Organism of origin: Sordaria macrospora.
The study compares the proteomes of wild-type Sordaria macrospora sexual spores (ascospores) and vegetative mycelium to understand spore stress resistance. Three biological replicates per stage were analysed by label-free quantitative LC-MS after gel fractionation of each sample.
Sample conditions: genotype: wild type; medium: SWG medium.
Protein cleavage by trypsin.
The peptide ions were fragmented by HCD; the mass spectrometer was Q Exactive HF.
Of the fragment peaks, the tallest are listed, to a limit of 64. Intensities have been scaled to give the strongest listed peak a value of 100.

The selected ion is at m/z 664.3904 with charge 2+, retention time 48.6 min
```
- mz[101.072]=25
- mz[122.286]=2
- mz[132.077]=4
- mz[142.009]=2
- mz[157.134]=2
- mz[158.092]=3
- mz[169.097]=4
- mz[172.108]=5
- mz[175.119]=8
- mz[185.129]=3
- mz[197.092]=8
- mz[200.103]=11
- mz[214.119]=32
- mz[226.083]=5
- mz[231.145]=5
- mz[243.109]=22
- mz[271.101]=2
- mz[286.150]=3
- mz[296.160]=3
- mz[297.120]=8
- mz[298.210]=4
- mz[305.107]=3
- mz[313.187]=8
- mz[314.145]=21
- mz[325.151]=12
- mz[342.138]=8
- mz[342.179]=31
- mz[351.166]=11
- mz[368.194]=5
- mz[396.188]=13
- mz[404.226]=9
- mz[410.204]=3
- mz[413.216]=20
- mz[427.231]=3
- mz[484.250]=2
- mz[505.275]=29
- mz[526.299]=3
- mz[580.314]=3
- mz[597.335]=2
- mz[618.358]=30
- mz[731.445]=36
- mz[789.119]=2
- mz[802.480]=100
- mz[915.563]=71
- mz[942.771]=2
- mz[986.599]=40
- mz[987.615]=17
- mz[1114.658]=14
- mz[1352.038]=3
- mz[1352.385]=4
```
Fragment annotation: 101.072 imm(Q); 157.134 int(AI-CO); 158.092 y1-NH3; 172.108 int(QA-CO); 175.119 y1; 185.129 int(AI); 197.092 b2-NH3; 200.103 int(QA); 214.119 b2; 243.109 int(NQ); 286.150 y3-NH3; 298.210 int(IAL); 313.187 int(QAI); 314.145 int(NQA); 325.151 b3-NH3; 342.179 b3; 396.188 b4-NH3; 404.226 y4; 413.216 b4; 427.231 int(NQAI); 505.275 y5; 526.299 b5; 580.314 b6-NH3; 597.335 b6; 618.358 y6; 731.445 y7; 802.480 y8; 915.563 y9; 986.599 y10; 1114.658 y11
ID: VNQAIALLTTGAR
How sure: 99%
Bonds covered: 9 of 12
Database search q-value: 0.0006
Source protein: Small ribosomal subunit protein uS7 domain-containing protein (SMACR_08178, A0A8S8ZMV6)
Protein positions: 156-168
Protein's organism: Sordaria macrospora
Order not shown by the fragments: V1-N2, T10-A12